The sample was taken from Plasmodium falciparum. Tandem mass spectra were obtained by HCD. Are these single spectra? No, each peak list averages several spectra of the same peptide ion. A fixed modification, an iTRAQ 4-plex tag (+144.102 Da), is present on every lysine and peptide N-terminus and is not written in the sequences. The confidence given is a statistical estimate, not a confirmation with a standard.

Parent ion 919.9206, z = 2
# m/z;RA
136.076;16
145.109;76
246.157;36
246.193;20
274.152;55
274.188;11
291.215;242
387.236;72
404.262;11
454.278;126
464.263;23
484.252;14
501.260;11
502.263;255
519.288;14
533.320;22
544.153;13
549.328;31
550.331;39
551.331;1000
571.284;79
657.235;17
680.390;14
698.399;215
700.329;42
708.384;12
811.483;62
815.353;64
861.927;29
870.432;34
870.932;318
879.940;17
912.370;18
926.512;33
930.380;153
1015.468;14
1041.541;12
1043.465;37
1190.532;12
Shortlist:
1. EIDS[+79.9663]EDDIFPYK, secure
PTMs: phosphorylation on S4
Backbone bonds with an ion: 10 of 11
Order not shown by the fragments: S4-E5
Explained peaks: 136.08 imm Y, 145.11 cleaved tag, 246.16 a1+, 274.15 b1+, 274.19 y1-NH3+, 291.22 y1+, 387.24 b2+, 454.28 y2+, 484.25 b3-H2O+, 502.26 b3+, 533.32 y3-H2O+, 551.33 y3+, 571.28 b4-H3PO4+, 680.39 y4-H2O+, 698.40 y4+, 700.33 b5-H3PO4+, 811.48 y5+, 815.35 b6-H3PO4+, 870.93 p-H3PO4++, 926.51 y6+, 930.38 b7-H3PO4+, 1041.54 y7+, 1043.47 b8-H3PO4+, 1190.53 b9-H3PO4+